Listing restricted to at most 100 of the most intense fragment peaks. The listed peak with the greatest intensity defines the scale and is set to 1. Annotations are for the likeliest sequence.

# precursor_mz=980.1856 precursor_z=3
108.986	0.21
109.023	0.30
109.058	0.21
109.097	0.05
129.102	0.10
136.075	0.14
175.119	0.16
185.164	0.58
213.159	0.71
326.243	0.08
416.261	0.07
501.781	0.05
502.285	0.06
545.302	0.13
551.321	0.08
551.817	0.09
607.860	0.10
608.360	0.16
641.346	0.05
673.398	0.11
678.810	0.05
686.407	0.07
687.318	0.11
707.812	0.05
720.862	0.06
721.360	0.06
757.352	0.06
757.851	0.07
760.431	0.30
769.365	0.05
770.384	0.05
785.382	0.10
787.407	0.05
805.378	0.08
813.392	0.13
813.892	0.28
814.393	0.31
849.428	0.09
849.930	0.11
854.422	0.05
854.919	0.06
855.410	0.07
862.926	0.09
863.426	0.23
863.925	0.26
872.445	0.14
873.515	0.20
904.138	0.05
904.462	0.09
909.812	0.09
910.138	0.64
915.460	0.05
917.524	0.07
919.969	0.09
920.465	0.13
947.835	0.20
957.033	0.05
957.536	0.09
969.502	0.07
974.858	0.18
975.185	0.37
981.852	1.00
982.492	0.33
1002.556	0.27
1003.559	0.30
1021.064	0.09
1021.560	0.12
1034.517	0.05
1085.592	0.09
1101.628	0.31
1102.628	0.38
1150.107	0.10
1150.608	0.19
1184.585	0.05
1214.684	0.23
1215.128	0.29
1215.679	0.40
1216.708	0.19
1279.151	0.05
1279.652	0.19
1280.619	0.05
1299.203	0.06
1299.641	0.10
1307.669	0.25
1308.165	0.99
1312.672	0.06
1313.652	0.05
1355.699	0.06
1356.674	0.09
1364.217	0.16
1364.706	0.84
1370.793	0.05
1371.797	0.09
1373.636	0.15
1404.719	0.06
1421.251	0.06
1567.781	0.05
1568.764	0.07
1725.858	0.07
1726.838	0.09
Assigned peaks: 175.119 = y1 | 185.164 = a2 | 213.159 = b2 | 326.243 = b3 | 416.261 = y3 | 501.781 = y8(2+) | 502.285 = y8(2+)+i | 545.302 = y4 | 551.321 = y9(2+) | 607.860 = y10(2+) | 641.346 = b6 | 673.398 = y5 | 760.431 = y6 | 770.384 = b7 | 813.392 = b14(2+) | 854.422 = b15-NH3(2+) | 854.919 = b15-NH3(2+)+i | 862.926 = b15(2+) | 873.515 = y7 | 1002.556 = y8 | 1003.559 = y8+i | 1101.628 = y9 | 1102.628 = y9+i | 1370.793 = y12 | 1371.797 = y12+i | 1568.764 = b13
Candidate: VLLGEEEEQRQQEGVIVELSKEQIR - 99%
Precursor error: -2.0 ppm | Cleavages seen: 15 of 24 | Measured neutral mass: 2937.535 Da | Residues whose order the peaks leave open: V1-L2, G4-E6, E8-E13, Q23-I24

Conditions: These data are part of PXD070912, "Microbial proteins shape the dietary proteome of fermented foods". The sample: material: tempeh; extract: SDS lysate, S-Trap tryptic peptides. Peptides were produced with trypsin as the protease. MS2 spectra: HCD, acquired on Orbitrap Exploris 480.